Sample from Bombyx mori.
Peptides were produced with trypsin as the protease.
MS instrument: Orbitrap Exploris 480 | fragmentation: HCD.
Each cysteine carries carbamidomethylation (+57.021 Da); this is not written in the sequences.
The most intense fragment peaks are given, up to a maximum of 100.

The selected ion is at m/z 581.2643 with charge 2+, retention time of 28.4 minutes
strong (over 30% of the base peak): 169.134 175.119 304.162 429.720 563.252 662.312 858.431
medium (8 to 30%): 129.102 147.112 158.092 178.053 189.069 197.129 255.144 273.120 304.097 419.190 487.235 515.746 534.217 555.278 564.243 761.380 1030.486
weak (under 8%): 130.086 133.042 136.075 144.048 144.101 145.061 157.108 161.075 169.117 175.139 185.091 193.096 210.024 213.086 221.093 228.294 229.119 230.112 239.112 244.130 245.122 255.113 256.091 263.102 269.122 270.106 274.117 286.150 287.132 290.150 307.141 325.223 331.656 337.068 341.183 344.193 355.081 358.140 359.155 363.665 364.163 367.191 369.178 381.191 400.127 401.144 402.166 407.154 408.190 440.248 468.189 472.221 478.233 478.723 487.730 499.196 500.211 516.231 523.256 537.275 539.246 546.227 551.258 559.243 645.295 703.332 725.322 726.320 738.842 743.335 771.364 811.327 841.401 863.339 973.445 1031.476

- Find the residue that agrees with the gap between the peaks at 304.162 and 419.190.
  It works out to 115.028, which fits aspartate (D) (residue mass 115.027).

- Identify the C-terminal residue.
  R, arginine.

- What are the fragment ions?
  y1 +R (175.12), y2 +E (304.16), y3 +D (419.19), y4 +D (534.22), y5 +K (662.31), y5++ (331.66), y6 +V (761.38), y6++ (381.19), y7 +P (858.43), y7++ (429.72), y8++ +D (487.24), y9 +G (1030.49), y9++ (515.75), b2 +MG (189.07), b3 +D (304.10), b4 +P (401.14), b5 +V (500.21), b7 +KD (743.34), y1-H2O (157.11), y1-NH3 (158.09), y2-H2O (286.15), y2-NH3 (287.13), y3-NH3 (402.17), y5-NH3 (645.30), y7-NH3 (841.40), y8-H2O++ (478.23), y8-NH3++ (478.72), b7-H2O (725.32), b7-NH3 (726.32), b7-NH3++ (363.67), a2 (161.08), a5 (472.22), internal-PV-CO (169.13), internal-DP-CO (185.09), internal-PV (197.13), internal-DP (213.09), internal-KD (244.13), internal-GDP (270.11), internal-PVK (325.22), internal-KDD (359.16), internal-GDPV (369.18), internal-DPVK (440.25), internal-PVKDD (555.28)

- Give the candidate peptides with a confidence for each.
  {"MGDPVKDDER": "99%"}

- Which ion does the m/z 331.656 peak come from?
  m/z 331.656, ion y5++, the last 5 residues (KDDER), charge 2+.